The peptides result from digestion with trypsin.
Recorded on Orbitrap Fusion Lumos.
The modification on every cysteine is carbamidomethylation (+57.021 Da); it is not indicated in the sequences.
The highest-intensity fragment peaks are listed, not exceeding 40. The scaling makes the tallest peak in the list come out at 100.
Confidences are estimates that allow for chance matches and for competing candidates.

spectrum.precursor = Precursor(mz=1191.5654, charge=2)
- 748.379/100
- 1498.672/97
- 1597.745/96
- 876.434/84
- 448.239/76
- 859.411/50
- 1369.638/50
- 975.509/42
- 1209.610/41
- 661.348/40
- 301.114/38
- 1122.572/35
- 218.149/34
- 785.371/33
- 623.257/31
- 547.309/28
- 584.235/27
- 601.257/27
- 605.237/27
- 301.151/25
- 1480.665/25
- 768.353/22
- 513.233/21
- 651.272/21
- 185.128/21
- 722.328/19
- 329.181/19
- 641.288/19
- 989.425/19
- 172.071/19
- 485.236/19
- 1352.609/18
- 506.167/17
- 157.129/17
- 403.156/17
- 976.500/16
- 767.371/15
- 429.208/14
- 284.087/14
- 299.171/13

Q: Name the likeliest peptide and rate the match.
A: AINGESNVVECSFVQSNVTEAK
Probability: 0.99
Not ruled out: n/a

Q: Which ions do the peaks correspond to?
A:
| m/z | ion |
|---|---|
| 218.15 | y2 |
| 448.24 | y4 |
| 547.31 | y5 |
| 661.35 | y6 |
| 748.38 | y7 |
| 876.43 | y8 |
| 975.51 | y9 |
| 1122.57 | y10 |
| 1209.61 | y11 |
| 1369.64 | y12 |
| 1498.67 | y13 |
| 1597.75 | y14 |
| 185.13 | b2 |
| 299.17 | b3 |
| 485.24 | b5 |
| 785.37 | b8 |
| 329.18 | y3-H2O |
| 859.41 | y8-NH3 |
| 1352.61 | y12-NH3 |
| 1480.67 | y13-H2O |
| 767.37 | b8-H2O |
| 768.35 | b8-NH3 |
| 172.07 | int NG |
| 301.11 | int NGE |
| 301.15 | int SNV |
| 429.21 | int VQSN |

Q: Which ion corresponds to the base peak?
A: m/z 748.379 corresponds to y7, i.e. the last 7 residues (SNVTEAK), charge 1+.

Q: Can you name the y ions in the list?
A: y2, y4, y5, y6, y7, y8, y9, y10, y11, y12, y13 and y14.

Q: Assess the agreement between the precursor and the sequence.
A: Against the calculated m/z of 1191.5657, the error is -0.3 ppm.